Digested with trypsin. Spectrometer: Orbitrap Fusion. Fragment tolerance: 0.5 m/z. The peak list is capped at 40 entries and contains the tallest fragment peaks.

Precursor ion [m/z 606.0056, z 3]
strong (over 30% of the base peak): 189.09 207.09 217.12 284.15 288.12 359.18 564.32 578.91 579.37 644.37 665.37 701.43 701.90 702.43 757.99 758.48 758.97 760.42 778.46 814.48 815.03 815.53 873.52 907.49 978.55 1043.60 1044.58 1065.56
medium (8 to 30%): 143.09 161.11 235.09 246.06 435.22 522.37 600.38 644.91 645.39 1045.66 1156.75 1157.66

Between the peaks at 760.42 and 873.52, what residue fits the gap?
The spacing of 113.10 matches leucine or isoleucine (L/I), whose residue mass is 113.08.

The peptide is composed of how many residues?
Number of residues: 17.

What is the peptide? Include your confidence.
STLLNMIGLLDRPTSGK (almost certain, 99%)

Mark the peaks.
161.11 = a(2); 189.09 = b(2); 284.15 = b(3)-18; 522.37 = y(10)^2; 578.91 = y(11)^2; 600.38 = parent-18^3; 644.37 = y(12)^2; 701.43 = y(13)^2; 757.99 = y(14)^2; 760.42 = y(7); 814.48 = y(15)^2; 873.52 = y(8); 1043.60 = y(10); 1044.58 = y(10) isotope; 1156.75 = y(11); 1157.66 = y(11) isotope

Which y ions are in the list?
y7, y8, y10, y11, y12, y13, y14 and y15.

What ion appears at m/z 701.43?
That's y(13)^2 at m/z 701.43, in other words the last 13 residues (NMIGLLDRPTSGK), charge 2+.

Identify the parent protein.
ABC transporter related (Nmar_1713, A9A2T2), residues 20 to 36.